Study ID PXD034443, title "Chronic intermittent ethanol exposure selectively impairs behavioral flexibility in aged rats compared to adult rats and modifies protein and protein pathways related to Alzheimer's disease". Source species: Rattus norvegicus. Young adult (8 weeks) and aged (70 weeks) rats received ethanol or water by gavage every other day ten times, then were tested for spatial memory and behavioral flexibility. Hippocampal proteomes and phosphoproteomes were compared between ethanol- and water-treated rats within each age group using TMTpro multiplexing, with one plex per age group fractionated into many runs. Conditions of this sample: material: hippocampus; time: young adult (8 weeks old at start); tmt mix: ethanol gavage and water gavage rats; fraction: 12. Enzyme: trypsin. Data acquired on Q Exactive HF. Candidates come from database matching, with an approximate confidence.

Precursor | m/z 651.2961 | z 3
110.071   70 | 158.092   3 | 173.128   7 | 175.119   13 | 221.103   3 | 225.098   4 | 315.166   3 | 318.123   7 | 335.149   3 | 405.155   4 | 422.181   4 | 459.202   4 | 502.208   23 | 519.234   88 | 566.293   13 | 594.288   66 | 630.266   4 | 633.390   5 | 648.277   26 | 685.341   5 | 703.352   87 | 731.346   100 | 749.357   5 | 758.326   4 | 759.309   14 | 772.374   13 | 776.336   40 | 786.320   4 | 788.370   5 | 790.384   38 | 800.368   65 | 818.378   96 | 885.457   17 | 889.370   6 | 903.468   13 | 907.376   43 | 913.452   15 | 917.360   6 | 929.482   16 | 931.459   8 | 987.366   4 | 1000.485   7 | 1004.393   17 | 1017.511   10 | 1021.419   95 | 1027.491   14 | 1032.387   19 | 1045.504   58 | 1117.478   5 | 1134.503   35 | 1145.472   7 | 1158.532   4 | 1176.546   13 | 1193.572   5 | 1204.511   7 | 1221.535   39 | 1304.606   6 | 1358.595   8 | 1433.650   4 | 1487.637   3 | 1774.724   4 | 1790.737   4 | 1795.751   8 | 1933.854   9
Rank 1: [TMTpro]-C[Carbamidomethyl]EHSINMQEPSC[Carbamidomethyl]R
Confidence: 99%
Matched intensity: 88%
Bond coverage: 12 of 12
Source protein: Transmembrane protein with EGF-like and two follistatin-like domains 2 (Tmeff2, A0A8I6GGQ4)
Organism: Rattus norvegicus
Observed mass: 1950.866 Da
Interpreted peaks: y1 at 175.119 | y2 at 335.149 | y3 at 422.181 | y4 at 519.234 | y5 at 648.277 | y6 at 776.336 | y7 at 907.376 | y8 at 1021.419 | y9 at 1134.503 | y10 at 1221.535 | y11 at 1358.595 | y12 at 1487.637 | b2 at 594.288 | b3 at 731.346 | b4 at 818.378 | b5 at 931.459 | b6 at 1045.504 | b7 at 1176.546 | b8 at 1304.606 | b9 at 1433.650 | y1-NH3 at 158.092 | y2-NH3 at 318.123 | y3-NH3 at 405.155 | y4-NH3 at 502.208 | y5-H2O at 630.266 | y6-H2O at 758.326 | y6-NH3 at 759.309 | y8-NH3 at 1004.393 | y9-NH3 at 1117.478 | y10-NH3 at 1204.511 | b4-H2O at 800.368 | b5-H2O at 913.452 | b6-H2O at 1027.491 | b7-H2O at 1158.532 | a2 at 566.293 | a3 at 703.352 | a4 at 790.384 | a5 at 903.468 | a6 at 1017.511 | internal-HS at 225.098 | internal-SIN at 315.166 | H immonium at 110.071